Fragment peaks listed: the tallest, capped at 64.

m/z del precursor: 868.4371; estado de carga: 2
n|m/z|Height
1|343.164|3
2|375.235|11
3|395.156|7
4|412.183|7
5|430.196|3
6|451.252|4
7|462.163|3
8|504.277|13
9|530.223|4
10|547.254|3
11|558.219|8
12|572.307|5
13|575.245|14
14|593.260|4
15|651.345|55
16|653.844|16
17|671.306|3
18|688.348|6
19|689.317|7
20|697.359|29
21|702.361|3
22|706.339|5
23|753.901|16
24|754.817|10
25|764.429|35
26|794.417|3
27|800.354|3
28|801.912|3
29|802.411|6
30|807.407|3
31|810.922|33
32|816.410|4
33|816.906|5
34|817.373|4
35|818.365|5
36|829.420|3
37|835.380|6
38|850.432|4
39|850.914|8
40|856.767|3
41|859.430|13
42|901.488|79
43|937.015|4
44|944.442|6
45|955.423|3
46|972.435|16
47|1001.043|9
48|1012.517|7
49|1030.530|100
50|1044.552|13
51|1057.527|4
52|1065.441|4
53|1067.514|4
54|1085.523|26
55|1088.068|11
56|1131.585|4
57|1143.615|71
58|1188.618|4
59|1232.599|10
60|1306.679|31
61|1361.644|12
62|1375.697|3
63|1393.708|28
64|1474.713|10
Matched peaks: y3 +ISR at 375.235, y4 +E at 504.277, y5 +F at 651.345, y6 +I at 764.429, y7 +H at 901.488, y7²⁺ at 451.252, y8 +E at 1030.530, y9 +I at 1143.615, y9²⁺ at 572.307, y10 +Y at 1306.679, y10²⁺ at 653.844, y11 +S at 1393.708, y11²⁺ at 697.359, y12²⁺ +L at 753.901, y13²⁺ +N at 810.922, b3 +DNL at 343.164, b4 +S at 430.196, b5 +Y at 593.260, b6 +I at 706.339, b7 +E at 835.380, b8 +H at 972.435, b9 +I at 1085.523, b10 +F at 1232.599, b11 +E at 1361.644, b12 +I at 1474.713, y8-H2O at 1012.517, y11-H2O at 1375.697, y11-H2O²⁺ at 688.348, y13-H2O²⁺ at 801.912, y13-NH3²⁺ at 802.411, b4-H2O at 412.183, b5-H2O at 575.245, b6-NH3 at 689.317, b7-H2O at 817.373, b7-NH3 at 818.365, b8-NH3 at 955.423, b9-H2O at 1067.514, a8 at 944.442, a9 at 1057.527, parent-H2O²⁺ at 859.430
Best hit: DNLSYIEHIFEISR
How sure: 0.99
Elemental formula: C78H118N20O25
Explained intensity: 85%
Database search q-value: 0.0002
Protein: Astrocytic phosphoprotein PEA-15 (PEA15, Q15121)
Location: 58-71
Organism: Homo sapiens
Observed mass: 1734.860 Da

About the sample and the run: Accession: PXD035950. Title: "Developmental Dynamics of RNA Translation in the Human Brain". The specimen is from Homo sapiens. Sample details: material: cerebral cortex; time: adult. Peptides were generated by digestion with trypsin. Instrument = LTQ Orbitrap Velos; fragmentation = CID.